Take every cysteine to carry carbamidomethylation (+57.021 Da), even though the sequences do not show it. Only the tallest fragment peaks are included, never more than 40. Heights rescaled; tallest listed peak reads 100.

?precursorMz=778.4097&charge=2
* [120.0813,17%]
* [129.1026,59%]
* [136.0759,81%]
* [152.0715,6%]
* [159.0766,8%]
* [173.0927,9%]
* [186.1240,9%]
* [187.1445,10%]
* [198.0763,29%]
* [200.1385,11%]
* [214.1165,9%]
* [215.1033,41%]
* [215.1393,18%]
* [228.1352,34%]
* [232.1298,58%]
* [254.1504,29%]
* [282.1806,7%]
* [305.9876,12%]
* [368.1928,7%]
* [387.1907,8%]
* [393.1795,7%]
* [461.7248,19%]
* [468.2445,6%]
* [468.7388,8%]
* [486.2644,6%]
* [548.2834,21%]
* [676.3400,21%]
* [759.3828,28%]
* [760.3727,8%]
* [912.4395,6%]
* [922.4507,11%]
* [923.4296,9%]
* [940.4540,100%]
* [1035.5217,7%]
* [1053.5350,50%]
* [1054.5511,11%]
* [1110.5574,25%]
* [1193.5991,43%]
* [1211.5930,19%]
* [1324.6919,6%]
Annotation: 232.13 (y2), 200.14 (b2), 548.28 (b5), 676.34 (b7), 940.45 (b9), 1053.54 (b10), 1110.56 (b11), 1211.59 (b12), 1324.69 (b13), 214.12 (y2-H2O), 215.10 (y2-NH3), 368.19 (b4-NH3), 759.38 (b8-H2O), 760.37 (b8-NH3), 922.45 (b9-H2O), 923.43 (b9-NH3), 461.72 (b9-H2O++), 1035.52 (b10-H2O), 1193.60 (b12-H2O), 159.08 (internal GT), 173.09 (internal AT), 187.14 (internal TL-CO), 215.14 (internal TL), 228.14 (internal LN), 393.18 (internal YGAT), 136.08 (imm(Y))
Top hit: KANAYGATYIGTLNV (prob. 99%)
Mods: none
Chemical formula: C70H110N18O22
Calculated monoisotopic mass: 1554.8042 Da
Mass error: +0.4 ppm
Explained intensity: 76%
Backbone bonds with an ion: 8 of 14

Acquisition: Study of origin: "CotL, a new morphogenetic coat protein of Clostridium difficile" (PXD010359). Organism: Clostridioides difficile 630. Conditions of this sample: strain: 630; material: spores; extract: total spore proteins, urea 8 M. Enzymatic digestion was performed using trypsin. The mass spectrometer used was Q Exactive HF, with HCD as the fragmentation method.